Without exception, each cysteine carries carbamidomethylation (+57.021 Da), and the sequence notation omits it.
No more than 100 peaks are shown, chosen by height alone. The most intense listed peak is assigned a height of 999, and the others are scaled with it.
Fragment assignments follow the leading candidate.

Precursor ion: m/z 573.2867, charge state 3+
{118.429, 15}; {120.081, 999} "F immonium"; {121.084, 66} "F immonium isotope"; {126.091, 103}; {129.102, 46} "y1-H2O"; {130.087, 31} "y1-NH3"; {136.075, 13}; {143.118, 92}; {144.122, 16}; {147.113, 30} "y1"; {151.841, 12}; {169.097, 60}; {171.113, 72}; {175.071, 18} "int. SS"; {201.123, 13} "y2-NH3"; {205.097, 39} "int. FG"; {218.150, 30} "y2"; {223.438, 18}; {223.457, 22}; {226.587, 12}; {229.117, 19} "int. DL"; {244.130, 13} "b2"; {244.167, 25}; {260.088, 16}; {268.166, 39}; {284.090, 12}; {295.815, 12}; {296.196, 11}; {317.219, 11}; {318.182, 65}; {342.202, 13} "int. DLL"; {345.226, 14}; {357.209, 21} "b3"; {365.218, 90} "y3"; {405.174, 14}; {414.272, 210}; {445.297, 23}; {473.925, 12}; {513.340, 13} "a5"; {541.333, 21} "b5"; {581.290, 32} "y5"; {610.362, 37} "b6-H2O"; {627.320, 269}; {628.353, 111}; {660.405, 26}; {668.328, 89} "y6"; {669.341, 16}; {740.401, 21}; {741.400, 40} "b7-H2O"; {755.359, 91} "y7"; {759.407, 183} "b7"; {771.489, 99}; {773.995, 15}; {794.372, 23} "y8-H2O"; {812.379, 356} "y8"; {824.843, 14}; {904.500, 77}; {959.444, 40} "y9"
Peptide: KDLLASMFGSSSEFAK [99%]
PTMs: none | Calculated mass: 1716.8393 Da | Error: -0.6 ppm | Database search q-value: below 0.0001 | Protein match: Uncharacterized protein (NVIE_025220, A0A060HUM8) | Measured neutral mass: 1716.838 Da

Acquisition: Organism(s): Nitrososphaera viennensis EN76. Conditions of this sample: strain: EN76; material: cells; treatment: copper limitation (TETA chelator); time: 13 days; extract: TRIzol protein extract. Proteolysis was carried out with trypsin. Spectrometer: Q Exactive Plus. Where isotope peaks gave a fragment's charge, it was converted to its singly charged m/z.